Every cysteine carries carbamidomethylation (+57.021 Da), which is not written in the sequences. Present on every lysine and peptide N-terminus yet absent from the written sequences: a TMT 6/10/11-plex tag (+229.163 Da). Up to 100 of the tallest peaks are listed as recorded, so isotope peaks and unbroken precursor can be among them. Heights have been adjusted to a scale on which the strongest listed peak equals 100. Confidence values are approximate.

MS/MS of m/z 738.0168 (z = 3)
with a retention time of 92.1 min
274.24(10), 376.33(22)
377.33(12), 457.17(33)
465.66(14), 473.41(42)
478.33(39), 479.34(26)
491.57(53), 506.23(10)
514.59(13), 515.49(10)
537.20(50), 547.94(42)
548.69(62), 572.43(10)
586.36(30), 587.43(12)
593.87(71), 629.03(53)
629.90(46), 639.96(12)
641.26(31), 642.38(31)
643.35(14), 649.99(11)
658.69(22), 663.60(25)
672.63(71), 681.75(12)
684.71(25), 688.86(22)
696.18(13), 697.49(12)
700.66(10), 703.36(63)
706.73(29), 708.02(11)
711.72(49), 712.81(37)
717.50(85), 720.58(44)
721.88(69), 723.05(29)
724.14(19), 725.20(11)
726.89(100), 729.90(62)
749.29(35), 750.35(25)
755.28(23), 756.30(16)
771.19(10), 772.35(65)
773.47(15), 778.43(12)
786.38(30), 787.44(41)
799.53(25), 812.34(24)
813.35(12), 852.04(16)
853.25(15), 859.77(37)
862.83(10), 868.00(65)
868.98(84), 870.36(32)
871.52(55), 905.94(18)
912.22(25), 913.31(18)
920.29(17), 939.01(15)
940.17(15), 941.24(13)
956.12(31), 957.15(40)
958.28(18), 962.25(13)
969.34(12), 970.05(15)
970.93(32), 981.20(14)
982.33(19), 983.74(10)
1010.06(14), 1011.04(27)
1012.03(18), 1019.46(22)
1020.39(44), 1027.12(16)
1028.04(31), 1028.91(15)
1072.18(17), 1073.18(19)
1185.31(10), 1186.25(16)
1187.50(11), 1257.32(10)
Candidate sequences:
1. DAGIYYCLASNNYGM[+15.9949]VR - very likely, 90%
Mods: oxidation on M15
Formula: C93[13C]4H147N24[15N]O30S2
Theoretical neutral mass: 2211.0292 Da
Matched intensity: 20%
Bonds covered: 11 of 16
Source protein: Contactin-1 (CNTN1, Q12860)
Location: 108-124
Precursor neutral mass: 2211.029 Da
Residues whose order the peaks leave open: D1-G3, Y6-L8, G14-M15
Assignments:
274.24: y2
473.41: b3
478.33: y4
514.59: y9^2
586.36: b4
587.43: b4 isotope
629.03: b9^2
641.26: y5
672.63: b10^2
720.58: b11-18^2
749.29: b5
755.28: y6
786.38: b12^2
868.00: b13^2
870.36: y14^2
970.05: b15^2
1019.46: b16^2

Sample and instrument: This one is from Homo sapiens. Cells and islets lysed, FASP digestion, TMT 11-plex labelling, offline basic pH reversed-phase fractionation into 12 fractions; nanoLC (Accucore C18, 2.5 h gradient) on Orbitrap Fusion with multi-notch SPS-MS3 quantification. The sample: run type: fraction series; material: hiPSC-derived pancreatic endocrine cells and adult pancreatic islets (mixed in TMT pool); extract: basic pH reversed-phase peptide fraction. The digest was prepared with trypsin. Acquisition details: instrument Orbitrap Fusion, fragmentation CID. Low-resolution MS/MS; allow 0.5 m/z on fragment masses.